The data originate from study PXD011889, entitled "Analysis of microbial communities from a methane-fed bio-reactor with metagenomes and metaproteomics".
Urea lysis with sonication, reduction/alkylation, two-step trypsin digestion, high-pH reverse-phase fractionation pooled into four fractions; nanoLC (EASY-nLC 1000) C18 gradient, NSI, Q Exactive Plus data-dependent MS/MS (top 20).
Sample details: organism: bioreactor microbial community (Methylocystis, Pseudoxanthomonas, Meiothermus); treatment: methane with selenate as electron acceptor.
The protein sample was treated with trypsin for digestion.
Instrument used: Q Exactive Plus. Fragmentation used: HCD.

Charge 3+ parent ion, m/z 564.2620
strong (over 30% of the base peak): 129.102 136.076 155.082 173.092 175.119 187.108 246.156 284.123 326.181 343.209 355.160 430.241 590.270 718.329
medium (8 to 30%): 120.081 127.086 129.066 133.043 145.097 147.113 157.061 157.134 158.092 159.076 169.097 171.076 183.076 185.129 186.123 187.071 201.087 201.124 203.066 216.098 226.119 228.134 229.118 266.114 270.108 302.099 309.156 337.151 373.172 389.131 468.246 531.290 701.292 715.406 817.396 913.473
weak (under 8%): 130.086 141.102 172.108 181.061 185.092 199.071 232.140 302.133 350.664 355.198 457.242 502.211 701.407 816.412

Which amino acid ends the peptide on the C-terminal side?
Arginine (R)

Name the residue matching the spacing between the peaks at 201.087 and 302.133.
Peak-to-peak difference 101.046; matches threonine (T), residue mass 101.048.

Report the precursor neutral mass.
Multiplying (m/z − 1.00728) by 3 gives a neutral mass of 1689.764 Da.

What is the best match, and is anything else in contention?
EATALSDADVQC(+57.02)SPAR (confidence 0.99)

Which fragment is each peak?
133.043 -> imm. C(cam) | 141.102 -> int. PA-CO | 157.134 -> int. AL-CO | 158.092 -> y1-NH3 | 159.076 -> int. DA-CO | 169.097 -> int. PA | 172.108 -> y3++ | 173.092 -> a2 | 175.119 -> y1 | 183.076 -> b2-H2O | 185.092 -> int. SP | 185.129 -> int. AL | 187.071 -> int. DA | 201.087 -> b2 | 201.124 -> int. LS | 203.066 -> int. SD | 228.134 -> int. VQ | 246.156 -> y2 | 284.123 -> b3-H2O | 302.099 -> int. DAD | 302.133 -> b3 | 326.181 -> y3-NH3 | 343.209 -> y3 | 350.664 -> y6-H2O++ | 355.160 -> b4-H2O | 373.172 -> b4 | 389.131 -> int. SDAD | 430.241 -> y4 | 468.246 -> b5-H2O | 590.270 -> y5 | 718.329 -> y6 | 817.396 -> y7

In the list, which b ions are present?
b2, b3 and b4.

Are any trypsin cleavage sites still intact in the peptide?
The peptide contains none.